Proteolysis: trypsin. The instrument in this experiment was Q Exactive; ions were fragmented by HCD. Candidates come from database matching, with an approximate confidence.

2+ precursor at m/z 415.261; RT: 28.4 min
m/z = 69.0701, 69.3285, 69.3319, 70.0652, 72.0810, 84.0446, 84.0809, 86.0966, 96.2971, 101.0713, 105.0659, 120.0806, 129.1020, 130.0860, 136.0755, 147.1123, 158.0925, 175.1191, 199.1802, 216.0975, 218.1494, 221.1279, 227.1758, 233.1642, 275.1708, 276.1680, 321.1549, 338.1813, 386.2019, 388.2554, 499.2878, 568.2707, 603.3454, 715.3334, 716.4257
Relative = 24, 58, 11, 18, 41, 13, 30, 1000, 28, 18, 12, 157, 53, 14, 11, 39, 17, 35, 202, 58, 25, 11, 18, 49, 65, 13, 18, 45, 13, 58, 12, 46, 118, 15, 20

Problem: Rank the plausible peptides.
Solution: LLSQLGAK
Match confidence: 99%
Competing matches: nothing close

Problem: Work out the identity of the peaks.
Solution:
immonium Q-NH3: 84.0446
immonium K-NH3: 84.0809
immonium L/I: 86.0966
immonium Q: 101.0713
y1-H2O: 129.1020
y1-NH3: 130.0860
y1: 147.1123
a2: 199.1802
int(SQ): 216.0975
y2: 218.1494
b2: 227.1758
y3: 275.1708
int(SQLG): 386.2019
y4: 388.2554
y5-NH3: 499.2878
y6: 603.3454
y7: 716.4257

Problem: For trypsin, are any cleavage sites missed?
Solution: Zero.

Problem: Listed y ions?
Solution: y1, y2, y3, y4, y6 and y7.